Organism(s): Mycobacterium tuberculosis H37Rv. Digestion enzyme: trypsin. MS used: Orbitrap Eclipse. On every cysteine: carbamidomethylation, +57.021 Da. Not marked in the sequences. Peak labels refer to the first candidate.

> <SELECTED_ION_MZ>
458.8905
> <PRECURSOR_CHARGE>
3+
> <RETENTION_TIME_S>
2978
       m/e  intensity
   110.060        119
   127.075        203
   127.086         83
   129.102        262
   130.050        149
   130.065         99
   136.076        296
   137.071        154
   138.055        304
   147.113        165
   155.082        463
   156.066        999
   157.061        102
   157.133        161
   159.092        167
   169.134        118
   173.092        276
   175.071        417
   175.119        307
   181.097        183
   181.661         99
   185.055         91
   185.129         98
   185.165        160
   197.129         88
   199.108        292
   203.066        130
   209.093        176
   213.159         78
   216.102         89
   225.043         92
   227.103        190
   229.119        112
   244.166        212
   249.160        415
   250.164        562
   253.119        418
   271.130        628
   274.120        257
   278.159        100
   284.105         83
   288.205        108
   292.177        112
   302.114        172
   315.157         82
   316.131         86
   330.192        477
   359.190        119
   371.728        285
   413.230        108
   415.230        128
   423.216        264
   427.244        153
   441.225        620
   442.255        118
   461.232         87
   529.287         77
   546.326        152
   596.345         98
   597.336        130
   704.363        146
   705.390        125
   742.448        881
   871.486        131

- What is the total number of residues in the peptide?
  12 amino acid residues.

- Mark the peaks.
  147.113 is y1; 546.326 is y5; 742.448 is y7; 371.728 is y7^2+; 871.486 is y8; 529.287 is y9^2+; 203.066 is b2; 129.102 is y1-H2O; 427.244 is y8-H2O^2+; 185.055 is b2-H2O; 175.071 is a2; 159.092 is immonium W

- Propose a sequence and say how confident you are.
    DSDWEPVKEAAK - 99%

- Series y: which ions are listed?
  y1, y5, y7, y8 and y9.

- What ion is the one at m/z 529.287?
  For m/z 529.287, the assignment is y9^2+: the last 9 residues (WEPVKEAAK), charge 2+.

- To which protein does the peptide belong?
  Type 1 encapsulin shell protein (enc, I6WZG6), residues 98 to 109.